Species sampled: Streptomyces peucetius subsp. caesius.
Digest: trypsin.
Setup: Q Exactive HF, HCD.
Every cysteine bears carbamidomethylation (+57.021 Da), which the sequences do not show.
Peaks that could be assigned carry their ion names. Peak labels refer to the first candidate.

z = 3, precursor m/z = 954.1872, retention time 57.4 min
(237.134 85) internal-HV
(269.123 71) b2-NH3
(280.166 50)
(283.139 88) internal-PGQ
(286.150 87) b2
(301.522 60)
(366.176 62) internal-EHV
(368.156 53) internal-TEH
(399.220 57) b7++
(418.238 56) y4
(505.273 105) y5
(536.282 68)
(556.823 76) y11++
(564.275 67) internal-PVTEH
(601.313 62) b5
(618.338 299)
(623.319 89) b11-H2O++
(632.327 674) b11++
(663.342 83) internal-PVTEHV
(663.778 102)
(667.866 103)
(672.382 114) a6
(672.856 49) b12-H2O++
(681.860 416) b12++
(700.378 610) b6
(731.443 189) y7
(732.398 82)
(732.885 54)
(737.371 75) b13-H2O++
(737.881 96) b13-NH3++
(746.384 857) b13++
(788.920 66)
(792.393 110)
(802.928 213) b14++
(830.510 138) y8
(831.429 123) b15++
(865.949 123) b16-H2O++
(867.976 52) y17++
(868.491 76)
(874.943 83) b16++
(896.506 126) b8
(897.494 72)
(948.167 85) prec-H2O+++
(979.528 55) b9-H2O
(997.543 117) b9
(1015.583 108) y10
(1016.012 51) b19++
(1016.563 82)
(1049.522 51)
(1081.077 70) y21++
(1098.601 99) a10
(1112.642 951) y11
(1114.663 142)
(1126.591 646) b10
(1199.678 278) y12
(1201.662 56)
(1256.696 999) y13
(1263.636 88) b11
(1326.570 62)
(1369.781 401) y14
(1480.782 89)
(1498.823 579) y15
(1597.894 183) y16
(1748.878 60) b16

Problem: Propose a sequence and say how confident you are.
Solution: ERFPAVPVTEHVEIGSPGQVLLSAATR
P(correct): 98%

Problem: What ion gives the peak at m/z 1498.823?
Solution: The m/z 1498.823 peak is y15, meaning the last 15 residues (EIGSPGQVLLSAATR), charge 1+.

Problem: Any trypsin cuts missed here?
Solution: The missed-cleavage count is 1, with no cut after R2.